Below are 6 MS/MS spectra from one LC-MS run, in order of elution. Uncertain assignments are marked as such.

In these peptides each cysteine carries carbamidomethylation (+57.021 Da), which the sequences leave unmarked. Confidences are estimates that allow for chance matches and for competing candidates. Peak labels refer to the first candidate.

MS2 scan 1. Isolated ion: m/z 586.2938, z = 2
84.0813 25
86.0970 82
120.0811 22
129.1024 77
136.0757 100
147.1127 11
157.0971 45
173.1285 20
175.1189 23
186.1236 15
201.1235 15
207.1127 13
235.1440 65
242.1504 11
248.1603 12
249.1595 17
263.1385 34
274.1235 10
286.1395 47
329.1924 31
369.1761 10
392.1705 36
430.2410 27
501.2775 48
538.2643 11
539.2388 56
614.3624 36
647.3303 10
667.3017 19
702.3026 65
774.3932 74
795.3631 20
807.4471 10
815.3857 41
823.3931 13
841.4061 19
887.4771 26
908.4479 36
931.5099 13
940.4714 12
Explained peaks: 86.0970 imm L/I, 120.0811 imm F, 136.0757 imm Y, 175.1189 y1, 235.1440 a2, 263.1385 b2, 538.2643 y4, 667.3017 y5, 795.3631 y6, 908.4479 y7
Peptide matches:
#1 YVLQEFESR at M+1	0.90

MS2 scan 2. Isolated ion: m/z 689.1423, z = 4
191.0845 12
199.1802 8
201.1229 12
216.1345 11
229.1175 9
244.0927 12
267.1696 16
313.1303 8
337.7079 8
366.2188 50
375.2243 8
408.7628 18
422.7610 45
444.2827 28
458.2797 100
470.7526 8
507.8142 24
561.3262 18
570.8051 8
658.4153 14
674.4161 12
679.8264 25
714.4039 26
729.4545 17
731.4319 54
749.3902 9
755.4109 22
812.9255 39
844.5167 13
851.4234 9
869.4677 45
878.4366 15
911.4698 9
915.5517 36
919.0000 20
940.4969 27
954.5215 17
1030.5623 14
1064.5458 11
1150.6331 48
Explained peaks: 201.1229 internal LD-CO, 216.1345 internal SK, 229.1175 internal LD, 337.7079 b6²⁺, 366.2188 b7²⁺, 375.2243 y3, 422.7610 b8²⁺, 458.2797 b9²⁺, 470.7526 y8²⁺, 507.8142 b10²⁺, 561.3262 b5, 674.4161 b6, 714.4039 y6, 731.4319 b7, 755.4109 y14²⁺, 812.9255 y15²⁺, 844.5167 b8, 869.4677 y16²⁺, 915.5517 b9, 919.0000 y17²⁺, 940.4969 y8, 954.5215 y18²⁺, 1030.5623 y20-H2O²⁺, 1150.6331 y10
Peptide matches:
#1 HRAPVIGIAVLDGSSKPLPEPLEVEK at M+2	0.90

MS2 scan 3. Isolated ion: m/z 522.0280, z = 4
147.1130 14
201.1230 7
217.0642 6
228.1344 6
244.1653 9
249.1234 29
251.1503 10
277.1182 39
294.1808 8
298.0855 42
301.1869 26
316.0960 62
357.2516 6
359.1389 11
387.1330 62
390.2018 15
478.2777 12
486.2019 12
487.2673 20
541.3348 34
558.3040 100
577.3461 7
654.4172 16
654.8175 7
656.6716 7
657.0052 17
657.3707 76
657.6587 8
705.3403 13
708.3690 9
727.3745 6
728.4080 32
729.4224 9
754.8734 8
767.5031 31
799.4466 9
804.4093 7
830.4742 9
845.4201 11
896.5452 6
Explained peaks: 147.1130 y1, 228.1344 b2, 294.1808 y2, 478.2777 b4, 577.3461 b5, 654.8175 y10²⁺, 705.3403 y11²⁺, 754.8734 y12²⁺, 804.4093 y13²⁺, 845.4201 y6
Peptide matches:
#1 VQLHVVTGYDKFQEFFK	0.90

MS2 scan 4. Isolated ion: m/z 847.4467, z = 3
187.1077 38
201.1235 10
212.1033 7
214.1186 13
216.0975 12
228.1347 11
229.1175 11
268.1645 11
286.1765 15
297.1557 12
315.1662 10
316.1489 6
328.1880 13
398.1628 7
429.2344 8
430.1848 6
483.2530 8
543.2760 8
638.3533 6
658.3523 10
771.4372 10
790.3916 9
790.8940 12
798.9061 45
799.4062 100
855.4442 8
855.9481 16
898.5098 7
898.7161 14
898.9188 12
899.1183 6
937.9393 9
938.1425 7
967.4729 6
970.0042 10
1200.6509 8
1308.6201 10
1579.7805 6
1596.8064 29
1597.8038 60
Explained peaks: 187.1077 b2, 201.1235 internal TV, 214.1186 internal VN, 216.0975 internal NT, 229.1175 internal DL, 268.1645 b3-H2O, 286.1765 b3, 297.1557 internal VNT-H2O, 315.1662 internal VNT, 328.1880 internal VDL, 429.2344 internal TVDL, 483.2530 b5-H2O, 658.3523 y6, 771.4372 y7, 790.3916 y14-H2O²⁺, 790.8940 y14-NH3²⁺, 799.4062 y14²⁺, 855.9481 y15²⁺, 970.0042 y17²⁺, 1579.7805 y14-H2O, 1597.8038 y14
Peptide matches:
#1 SVVNTVDLIPN[Deamidated]GEWEILSHSTVK at M+2	0.50
#2 SVVNTVDLIPNGEWEILSHSTVK at M+3	0.35
The 1 Da shift has two readings: isotope or deamidation.

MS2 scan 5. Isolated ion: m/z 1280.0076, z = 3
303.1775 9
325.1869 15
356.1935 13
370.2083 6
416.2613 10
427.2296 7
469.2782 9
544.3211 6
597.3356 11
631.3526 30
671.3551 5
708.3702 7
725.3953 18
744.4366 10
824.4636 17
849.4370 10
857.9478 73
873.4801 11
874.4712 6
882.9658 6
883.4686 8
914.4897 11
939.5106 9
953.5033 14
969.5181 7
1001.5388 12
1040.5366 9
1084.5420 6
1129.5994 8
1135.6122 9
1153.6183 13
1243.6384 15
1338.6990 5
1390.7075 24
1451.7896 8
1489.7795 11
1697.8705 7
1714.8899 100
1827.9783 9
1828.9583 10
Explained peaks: 303.1775 y2, 325.1869 internal PQV, 356.1935 b3, 370.2083 internal QQL, 416.2613 y3, 427.2296 internal QLGQ, 469.2782 b4, 544.3211 y4, 597.3356 b5, 631.3526 y5, 708.3702 b6-NH3, 725.3953 b6, 744.4366 y6, 824.4636 b7, 849.4370 y14-NH3²⁺, 857.9478 y14²⁺, 873.4801 y7, 914.4897 y15²⁺, 953.5033 b8, 1001.5388 y8, 1040.5366 b9, 1129.5994 y9, 1135.6122 b10-H2O, 1153.6183 b10, 1243.6384 y10, 1338.6990 b12, 1390.7075 y11, 1451.7896 b13, 1489.7795 y12, 1697.8705 y14-NH3, 1714.8899 y14, 1827.9783 y15
Peptide matches:
#1 VQQLQQVESLGQLGQQLMIPQVFNQQEISQLQR at M+2	0.98

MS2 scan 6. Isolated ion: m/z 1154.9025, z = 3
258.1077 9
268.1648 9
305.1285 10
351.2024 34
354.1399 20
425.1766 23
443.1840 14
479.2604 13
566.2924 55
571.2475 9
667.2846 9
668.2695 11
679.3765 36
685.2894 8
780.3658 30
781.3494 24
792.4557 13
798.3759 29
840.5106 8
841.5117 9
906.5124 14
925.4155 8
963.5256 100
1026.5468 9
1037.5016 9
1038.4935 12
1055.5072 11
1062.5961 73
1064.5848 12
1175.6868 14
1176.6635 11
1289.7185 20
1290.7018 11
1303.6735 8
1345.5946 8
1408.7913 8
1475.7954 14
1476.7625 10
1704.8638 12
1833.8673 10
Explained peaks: 258.1077 b2, 351.2024 y3, 354.1399 b3-H2O, 425.1766 b4-H2O, 443.1840 b4, 479.2604 y4, 566.2924 y5, 571.2475 b5, 667.2846 b6-H2O, 668.2695 b6-NH3, 679.3765 y6, 685.2894 b6, 780.3658 b7-H2O, 781.3494 b7-NH3, 792.4557 y7, 798.3759 b7, 906.5124 y8, 925.4155 b9-NH3, 963.5256 y9, 1037.5016 b10-H2O, 1038.4935 b10-NH3, 1055.5072 b10, 1062.5961 y10, 1175.6868 y11, 1289.7185 y12, 1475.7954 y14, 1704.8638 y16, 1833.8673 y17
Peptide matches:
#1 EQNAQNIGSIFQNALENDGENIVGNILSQFGK at M+1	0.90
#2 EQNAQNIGSIFQN[Deamidated]ALENDGENIVGNILSQFGK	0.05
The 1 Da shift has two readings: isotope or deamidation.

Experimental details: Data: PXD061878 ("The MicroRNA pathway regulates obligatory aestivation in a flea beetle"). Biological source: Psylliodes chrysocephalus. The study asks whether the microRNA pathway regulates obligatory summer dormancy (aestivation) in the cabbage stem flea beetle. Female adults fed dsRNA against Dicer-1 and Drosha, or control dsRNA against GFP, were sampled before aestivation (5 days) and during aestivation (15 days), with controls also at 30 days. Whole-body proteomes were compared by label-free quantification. The sample: material: whole body, adult females (pool of 4). Proteolysis was carried out with trypsin. MS2 spectra: HCD, acquired on Q Exactive.